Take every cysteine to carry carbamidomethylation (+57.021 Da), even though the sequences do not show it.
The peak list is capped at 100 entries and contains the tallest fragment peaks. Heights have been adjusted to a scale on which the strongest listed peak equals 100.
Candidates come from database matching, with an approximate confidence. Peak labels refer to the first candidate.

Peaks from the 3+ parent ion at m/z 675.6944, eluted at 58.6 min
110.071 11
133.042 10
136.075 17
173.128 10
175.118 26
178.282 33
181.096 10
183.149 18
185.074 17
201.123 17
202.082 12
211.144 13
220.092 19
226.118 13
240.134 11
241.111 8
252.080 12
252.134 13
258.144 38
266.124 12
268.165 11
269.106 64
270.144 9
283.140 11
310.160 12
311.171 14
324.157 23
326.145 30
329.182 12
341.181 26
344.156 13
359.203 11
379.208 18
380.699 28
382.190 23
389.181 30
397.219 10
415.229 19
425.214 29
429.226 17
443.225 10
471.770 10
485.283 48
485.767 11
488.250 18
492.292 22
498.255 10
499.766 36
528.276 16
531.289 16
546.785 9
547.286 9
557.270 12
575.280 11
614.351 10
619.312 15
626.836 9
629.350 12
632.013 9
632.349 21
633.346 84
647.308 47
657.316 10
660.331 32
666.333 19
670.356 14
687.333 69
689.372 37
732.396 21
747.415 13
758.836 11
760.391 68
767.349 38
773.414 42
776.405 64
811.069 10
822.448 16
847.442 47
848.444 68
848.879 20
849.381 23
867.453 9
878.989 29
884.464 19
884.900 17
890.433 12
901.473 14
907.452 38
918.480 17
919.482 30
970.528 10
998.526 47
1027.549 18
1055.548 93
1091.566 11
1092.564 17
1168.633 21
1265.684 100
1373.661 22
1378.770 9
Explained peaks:
* 175.118 = y1 +R
* 531.289 = y4 +QLD
* 660.331 = y5 +E
* 773.414 = y6 +L
* 901.473 = y7 +Q
* 998.526 = y8 +P
* 499.766 = y8++
* 1055.548 = y9 +G
* 528.276 = y9++
* 1168.633 = y10 +L
* 1265.684 = y11 +P
* 633.346 = y11++
* 1378.770 = y12 +L
* 822.448 = y15++ +AGH
* 878.989 = y16++ +L
* 632.013 = y17+++ +H
* 269.106 = b2 +MH
* 382.190 = b3 +L
* 647.308 = b6 +AGH
* 324.157 = b6++
* 760.391 = b7 +L
* 380.699 = b7++
* 429.226 = b8++ +P
* 970.528 = b9 +L
* 485.767 = b9++
* 1027.549 = b10 +G
* 626.836 = b12++ +PQ
* 241.111 = a2
* 619.312 = a6
* 732.396 = a7
* 183.149 = int. LP-CO
* 211.144 = int. LP
* 226.118 = int. PQ
* 266.124 = int. AGH
* 268.165 = int. PLG
* 283.140 = int. GPQ
* 379.208 = int. HLAG
* 110.071 = immonium H
Assignment: MHLAGHLPLGPQLEQLDR, probability 0.99
Modifications: none
Formula: C89H145N27O25S
Theoretical neutral mass: 2024.0626 Da
Precursor error: -0.6 ppm
Cleavages seen: 13 of 17
Source protein: LIM domain kinase 1 (LIMK1, P53667)
Location: 609-626
Order taken from the database: A4-H6, Q15-D17

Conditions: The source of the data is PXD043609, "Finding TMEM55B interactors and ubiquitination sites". Origin (species): Homo sapiens. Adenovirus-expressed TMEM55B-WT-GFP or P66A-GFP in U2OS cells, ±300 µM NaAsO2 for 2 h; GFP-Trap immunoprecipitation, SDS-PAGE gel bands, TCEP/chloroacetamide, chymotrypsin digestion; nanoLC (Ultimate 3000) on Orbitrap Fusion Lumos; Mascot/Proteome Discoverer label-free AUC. Spectra were acquired by HCD fragmentation; the instrument was Orbitrap Fusion Lumos.